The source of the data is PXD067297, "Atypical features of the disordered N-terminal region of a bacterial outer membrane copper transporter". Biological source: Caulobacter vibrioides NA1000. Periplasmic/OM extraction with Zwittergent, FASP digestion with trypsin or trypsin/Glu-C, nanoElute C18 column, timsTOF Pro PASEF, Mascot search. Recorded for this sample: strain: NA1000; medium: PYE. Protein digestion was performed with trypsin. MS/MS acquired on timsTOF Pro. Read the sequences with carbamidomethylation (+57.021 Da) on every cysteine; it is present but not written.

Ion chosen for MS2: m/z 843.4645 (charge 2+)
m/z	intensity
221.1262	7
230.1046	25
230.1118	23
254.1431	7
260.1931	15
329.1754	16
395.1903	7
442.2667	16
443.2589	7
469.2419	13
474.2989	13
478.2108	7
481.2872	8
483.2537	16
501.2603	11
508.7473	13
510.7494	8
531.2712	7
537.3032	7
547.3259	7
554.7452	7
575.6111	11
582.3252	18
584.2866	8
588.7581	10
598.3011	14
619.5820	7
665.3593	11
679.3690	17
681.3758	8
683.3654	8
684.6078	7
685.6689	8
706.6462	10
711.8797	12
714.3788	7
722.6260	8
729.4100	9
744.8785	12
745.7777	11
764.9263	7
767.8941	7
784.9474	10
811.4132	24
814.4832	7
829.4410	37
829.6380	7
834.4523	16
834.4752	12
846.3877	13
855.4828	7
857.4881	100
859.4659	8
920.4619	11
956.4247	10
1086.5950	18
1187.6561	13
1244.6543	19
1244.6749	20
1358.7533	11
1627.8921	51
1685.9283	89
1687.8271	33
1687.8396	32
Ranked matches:
1. TGAVLGTTQPGGVMGVIK: 90%
Modified residues: none
Molecular formula: C73H128N20O23S
Precursor mass error: -2.2 ppm
Cleavages seen: 8 of 17
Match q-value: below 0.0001
Observed mass: 1684.914 Da
Termini: one end was not made by the enzyme
Ions assigned: {"y9": 857.4881, "prec": 1685.9283, "b9": 829.4410, "b3": 230.1118, "y13": 1244.6749, "b7-H2O": 582.3252, "y11": 1086.5950, "y14²⁺": 679.3690, "prec-H2O²⁺": 834.4523, "b5": 442.2667, "y2": 260.1931, "y12": 1187.6561, "b8-H2O": 683.3654, "y5": 547.3259}